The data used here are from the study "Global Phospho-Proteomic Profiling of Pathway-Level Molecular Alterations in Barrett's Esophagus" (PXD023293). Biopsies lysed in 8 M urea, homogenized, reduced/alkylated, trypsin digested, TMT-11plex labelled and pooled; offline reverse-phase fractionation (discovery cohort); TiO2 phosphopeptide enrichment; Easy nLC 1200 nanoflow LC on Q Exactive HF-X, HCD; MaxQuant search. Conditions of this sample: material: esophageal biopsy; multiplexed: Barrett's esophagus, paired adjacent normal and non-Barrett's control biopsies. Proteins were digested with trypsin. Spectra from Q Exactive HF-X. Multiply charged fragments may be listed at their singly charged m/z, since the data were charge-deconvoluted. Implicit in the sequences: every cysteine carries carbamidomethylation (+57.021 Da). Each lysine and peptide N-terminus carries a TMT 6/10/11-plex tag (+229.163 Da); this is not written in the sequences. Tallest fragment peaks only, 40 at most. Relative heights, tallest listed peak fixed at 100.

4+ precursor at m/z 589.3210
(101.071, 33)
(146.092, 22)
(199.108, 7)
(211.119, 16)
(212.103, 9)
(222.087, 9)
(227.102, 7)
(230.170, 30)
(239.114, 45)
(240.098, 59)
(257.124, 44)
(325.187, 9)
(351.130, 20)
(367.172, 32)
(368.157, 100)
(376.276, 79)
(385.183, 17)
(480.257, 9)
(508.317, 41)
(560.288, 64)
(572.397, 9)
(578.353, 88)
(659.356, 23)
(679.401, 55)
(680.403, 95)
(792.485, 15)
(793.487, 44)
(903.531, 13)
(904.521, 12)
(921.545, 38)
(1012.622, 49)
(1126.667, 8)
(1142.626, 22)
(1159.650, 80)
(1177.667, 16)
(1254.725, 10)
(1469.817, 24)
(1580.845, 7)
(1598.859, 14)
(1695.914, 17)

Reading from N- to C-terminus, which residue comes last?
K (lysine).

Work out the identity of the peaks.
| m/z | ion |
|---|---|
| 376.276 | y1+ |
| 572.397 | y3+ |
| 1012.622 | y6+ |
| 1126.667 | y7+ |
| 1254.725 | y8+ |
| 1469.817 | y10+ |
| 1598.859 | y11+ |
| 1695.914 | y12+ |
| 560.288 | b3+ |
| 659.356 | b4+ |
| 1580.845 | y11-H2O+ |
| 101.071 | imm. Q |
| 230.170 | whole tag |

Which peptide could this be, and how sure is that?
NTDVPESQQNFHRPVK 99%

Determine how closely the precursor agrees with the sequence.
Against the calculated m/z of 589.3209, the error is +0.2 ppm.

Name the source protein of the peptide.
PHD finger protein 3 (PHF3, Q92576), residues 531 to 546.